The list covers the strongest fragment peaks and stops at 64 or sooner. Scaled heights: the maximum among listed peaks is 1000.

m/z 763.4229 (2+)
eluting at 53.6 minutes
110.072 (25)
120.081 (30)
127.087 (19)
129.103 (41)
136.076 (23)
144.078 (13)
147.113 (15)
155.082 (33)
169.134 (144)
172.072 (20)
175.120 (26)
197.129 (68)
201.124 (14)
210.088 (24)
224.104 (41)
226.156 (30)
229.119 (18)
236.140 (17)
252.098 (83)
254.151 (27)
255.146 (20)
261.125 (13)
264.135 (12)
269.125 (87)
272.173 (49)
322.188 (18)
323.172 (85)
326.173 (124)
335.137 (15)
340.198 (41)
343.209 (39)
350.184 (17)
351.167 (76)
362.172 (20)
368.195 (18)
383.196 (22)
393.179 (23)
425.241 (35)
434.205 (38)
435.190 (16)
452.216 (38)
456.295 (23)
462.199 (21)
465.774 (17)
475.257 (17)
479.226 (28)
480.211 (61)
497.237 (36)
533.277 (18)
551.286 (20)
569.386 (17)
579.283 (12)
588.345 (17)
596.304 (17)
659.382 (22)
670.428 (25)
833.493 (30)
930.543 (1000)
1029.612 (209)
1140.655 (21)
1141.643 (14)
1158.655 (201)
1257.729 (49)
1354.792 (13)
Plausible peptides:
1. NGPVEVPYTLLAPR: 99%
Modifications: none | Elemental formula: C70H112N18O20 | Calculated mass: 1524.8300 Da | Share of listed intensity explained: 84% | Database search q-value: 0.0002 | Observed mass: 1524.831 Da
Fragment annotation:
- 127.09: GP-CO internal
- 136.08: immonium Y
- 144.08: a2
- 155.08: GP internal
- 169.13: PV-CO internal
- 172.07: b2
- 175.12: y1
- 197.13: PV internal
- 201.12: VE-CO internal
- 229.12: VE internal
- 252.10: b3-NH3
- 254.15: GPV internal
- 255.15: y2-NH3
- 261.13: PY internal
- 269.13: b3
- 272.17: y2
- 326.17: PVE internal
- 340.20: a4
- 343.21: y3
- 350.18: b4-H2O
- 351.17: b4-NH3
- 362.17: PYT internal
- 368.20: b4
- 383.20: GPVE internal
- 425.24: PVEV internal
- 456.30: y4
- 465.77: y8^2+
- 475.26: PYTL internal
- 479.23: b5-H2O
- 480.21: b5-NH3
- 497.24: b5
- 569.39: y5
- 579.28: b6-NH3
- 588.35: PYTLL internal
- 596.30: b6
- 659.38: PYTLLA internal
- 670.43: y6
- 833.49: y7
- 930.54: y8
- 1029.61: y9
- 1140.66: y10-H2O
- 1158.66: y10
- 1257.73: y11
- 1354.79: y12

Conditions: Sample source (organism): Triticum aestivum. The sample: material: protoplasts; genotype: transient expression of TaSGT1-GFP; treatment: bait TaSGT1-GFP; time: 16 h after transfection; extract: immunoprecipitation eluate. Protein cleavage by trypsin. Fragmentation was carried out by HCD.